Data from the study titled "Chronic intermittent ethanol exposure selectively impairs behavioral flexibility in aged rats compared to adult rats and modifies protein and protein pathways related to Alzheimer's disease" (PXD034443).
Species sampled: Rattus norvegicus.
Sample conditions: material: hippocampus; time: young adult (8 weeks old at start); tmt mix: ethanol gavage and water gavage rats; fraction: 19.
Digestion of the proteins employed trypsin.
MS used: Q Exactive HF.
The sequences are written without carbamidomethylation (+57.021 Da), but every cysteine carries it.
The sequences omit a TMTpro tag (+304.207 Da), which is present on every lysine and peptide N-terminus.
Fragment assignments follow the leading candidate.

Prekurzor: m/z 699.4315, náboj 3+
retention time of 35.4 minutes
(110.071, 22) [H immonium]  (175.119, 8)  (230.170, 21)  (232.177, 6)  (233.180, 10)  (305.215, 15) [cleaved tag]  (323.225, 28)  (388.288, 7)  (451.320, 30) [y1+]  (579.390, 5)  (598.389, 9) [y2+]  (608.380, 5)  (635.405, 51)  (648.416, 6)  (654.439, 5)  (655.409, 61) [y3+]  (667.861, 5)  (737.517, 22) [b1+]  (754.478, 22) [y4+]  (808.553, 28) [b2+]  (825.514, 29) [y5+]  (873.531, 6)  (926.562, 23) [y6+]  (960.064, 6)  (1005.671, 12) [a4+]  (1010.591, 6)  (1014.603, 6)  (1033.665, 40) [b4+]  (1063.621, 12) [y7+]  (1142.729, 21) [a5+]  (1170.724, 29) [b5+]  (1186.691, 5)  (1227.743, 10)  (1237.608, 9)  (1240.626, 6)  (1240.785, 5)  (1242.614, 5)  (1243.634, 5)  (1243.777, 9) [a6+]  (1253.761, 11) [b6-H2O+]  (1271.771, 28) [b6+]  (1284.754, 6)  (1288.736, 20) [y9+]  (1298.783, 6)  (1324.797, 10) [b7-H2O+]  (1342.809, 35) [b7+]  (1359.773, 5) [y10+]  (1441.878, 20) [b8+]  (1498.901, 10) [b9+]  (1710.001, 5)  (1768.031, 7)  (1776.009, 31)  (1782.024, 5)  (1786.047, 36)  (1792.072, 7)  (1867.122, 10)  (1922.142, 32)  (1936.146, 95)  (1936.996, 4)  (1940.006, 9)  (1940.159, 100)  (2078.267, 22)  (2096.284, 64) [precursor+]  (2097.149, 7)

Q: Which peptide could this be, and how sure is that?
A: KAPQHTAVGFK
Confidence: confident
Lower-ranked matches: -

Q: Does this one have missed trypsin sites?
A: Yes; the enzyme missed 1, after K1.

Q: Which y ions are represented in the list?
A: y1, y2, y3, y4, y5, y6, y7, y9 and y10.

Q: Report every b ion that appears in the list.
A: b1, b2, b4, b5, b6, b7, b8 and b9.